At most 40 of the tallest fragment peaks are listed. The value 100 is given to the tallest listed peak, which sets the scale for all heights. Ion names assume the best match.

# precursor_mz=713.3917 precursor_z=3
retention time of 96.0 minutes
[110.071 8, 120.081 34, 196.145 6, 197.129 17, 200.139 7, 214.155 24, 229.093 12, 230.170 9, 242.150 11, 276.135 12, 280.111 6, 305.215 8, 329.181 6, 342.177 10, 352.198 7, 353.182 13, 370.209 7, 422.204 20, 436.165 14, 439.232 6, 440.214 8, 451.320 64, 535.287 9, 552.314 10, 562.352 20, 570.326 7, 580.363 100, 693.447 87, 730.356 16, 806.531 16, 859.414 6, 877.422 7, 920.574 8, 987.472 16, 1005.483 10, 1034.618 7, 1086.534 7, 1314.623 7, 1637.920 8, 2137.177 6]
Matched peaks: 451.320 is y1 | 580.363 is y2 | 693.447 is y3 | 806.531 is y4 | 920.574 is y5 | 1034.618 is y6 | 242.150 is b2 | 370.209 is b3 | 570.326 is b5 | 730.356 is b6 | 877.422 is b7 | 1005.483 is b8 | 562.352 is y2-H2O | 352.198 is b3-H2O | 353.182 is b3-NH3 | 439.232 is b4-H2O | 440.214 is b4-NH3 | 552.314 is b5-H2O | 859.414 is b7-H2O | 987.472 is b8-H2O | 1086.534 is b9-H2O | 1314.623 is b11-H2O | 214.155 is a2 | 229.093 is int(NN) | 276.135 is int(FQ) | 329.181 is int(IQS) | 342.177 is int(QVN) | 436.165 is int(C(+57.02)FQ) | 120.081 is immonium F | 305.215 is intact tag
Top candidate: QIQSLC(+57.02)FQVNNLLEK(+304.21)
Match probability: 0.99
Mods: carbamidomethylation on C6 and a TMTpro tag on K15
Molecular formula: C88[13C]7H157N23[15N]2O28S
Calculated mass: 2137.1526 Da
Intensity explained: 85%
Bonds covered: 12 of 14
Protein: COP9 signalosome complex subunit 4 (Cops4, Q68FS2)
Residues the ladder does not order: Q1-I2, S4-L5

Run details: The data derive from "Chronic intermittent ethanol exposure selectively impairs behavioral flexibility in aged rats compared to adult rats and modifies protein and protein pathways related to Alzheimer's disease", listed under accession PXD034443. Sample origin: Rattus norvegicus. Conditions of this sample: material: hippocampus; time: young adult (8 weeks old at start); tmt mix: ethanol gavage and water gavage rats; fraction: 5. Peptides were generated by digestion with trypsin. Tandem mass spectra were obtained on Q Exactive HF.